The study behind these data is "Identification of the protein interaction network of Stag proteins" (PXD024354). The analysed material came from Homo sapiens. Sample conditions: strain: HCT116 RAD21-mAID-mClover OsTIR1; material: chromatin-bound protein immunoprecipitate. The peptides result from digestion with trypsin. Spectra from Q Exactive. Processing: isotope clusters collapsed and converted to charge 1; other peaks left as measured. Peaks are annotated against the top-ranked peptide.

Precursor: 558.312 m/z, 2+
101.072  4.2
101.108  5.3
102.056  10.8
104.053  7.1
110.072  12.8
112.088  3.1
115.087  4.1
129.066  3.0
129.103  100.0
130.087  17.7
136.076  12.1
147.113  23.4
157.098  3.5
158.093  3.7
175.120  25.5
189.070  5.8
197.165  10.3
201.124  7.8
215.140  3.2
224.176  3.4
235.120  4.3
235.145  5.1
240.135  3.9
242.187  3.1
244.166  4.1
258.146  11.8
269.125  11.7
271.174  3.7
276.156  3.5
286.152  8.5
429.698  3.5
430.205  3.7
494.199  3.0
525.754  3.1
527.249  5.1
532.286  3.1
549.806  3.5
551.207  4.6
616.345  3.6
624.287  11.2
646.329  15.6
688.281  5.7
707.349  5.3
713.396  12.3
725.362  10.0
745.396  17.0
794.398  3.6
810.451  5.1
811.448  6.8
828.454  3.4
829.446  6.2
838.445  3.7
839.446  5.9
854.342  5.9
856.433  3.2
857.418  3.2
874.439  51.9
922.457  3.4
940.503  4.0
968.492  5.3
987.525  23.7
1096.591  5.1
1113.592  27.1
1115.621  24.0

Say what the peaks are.
874.44 is y(8), 175.12 is y(1), 1115.62 is precursor, 987.53 is y(9), 745.40 is y(7), 646.33 is y(6), 102.06 is imm E, 101.11 is a(1), 158.09 is y(1)-NH3, 224.18 is b(2)-H2O, 857.42 is y(8)-NH3, 856.43 is y(8)-H2O, 112.09 is imm R-NH3, 242.19 is b(2), 532.29 is y(5)

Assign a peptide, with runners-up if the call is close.
KIEVNNATAR
Estimated confidence: secure
Alternatives: none found

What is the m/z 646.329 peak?
It is y(6) at m/z 646.329: the last 6 residues (NNATAR), charge 1+.

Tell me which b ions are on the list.
b2.